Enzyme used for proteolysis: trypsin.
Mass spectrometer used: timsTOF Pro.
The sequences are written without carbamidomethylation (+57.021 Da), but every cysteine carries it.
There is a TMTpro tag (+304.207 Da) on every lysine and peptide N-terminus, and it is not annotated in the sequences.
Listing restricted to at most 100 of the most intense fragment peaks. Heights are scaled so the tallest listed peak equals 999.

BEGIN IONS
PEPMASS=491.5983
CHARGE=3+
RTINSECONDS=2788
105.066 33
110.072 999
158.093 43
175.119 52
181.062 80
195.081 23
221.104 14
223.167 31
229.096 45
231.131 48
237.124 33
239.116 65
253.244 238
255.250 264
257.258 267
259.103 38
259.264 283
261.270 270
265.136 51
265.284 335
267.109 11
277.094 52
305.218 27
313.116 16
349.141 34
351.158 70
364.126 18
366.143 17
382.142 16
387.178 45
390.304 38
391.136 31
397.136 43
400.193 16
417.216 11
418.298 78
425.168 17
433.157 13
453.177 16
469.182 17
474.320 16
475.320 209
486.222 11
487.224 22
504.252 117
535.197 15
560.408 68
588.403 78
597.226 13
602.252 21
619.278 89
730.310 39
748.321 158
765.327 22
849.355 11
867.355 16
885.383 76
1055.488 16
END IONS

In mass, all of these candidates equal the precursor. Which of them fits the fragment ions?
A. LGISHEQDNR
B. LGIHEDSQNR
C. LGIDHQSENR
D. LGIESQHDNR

LGIHEDSQNR, candidate B. Count the b and y ions that match: 6 for A, 10 for B, 6 for C and 6 for D.

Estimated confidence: 0.99
Labelled peaks:
110.072,imm(H)
158.093,y1-NH3+
175.119,y1+
239.116,HE-CO internal
267.109,HE internal
390.304,a1+
400.193,y3-NH3+
417.216,y3+
418.298,b1+
475.320,b2+
487.224,y4-NH3+
504.252,y4+
560.408,a3+
588.403,b3+
602.252,y5-NH3+
619.278,y5+
730.310,y6-H2O+
748.321,y6+
885.383,y7+
1055.488,y9+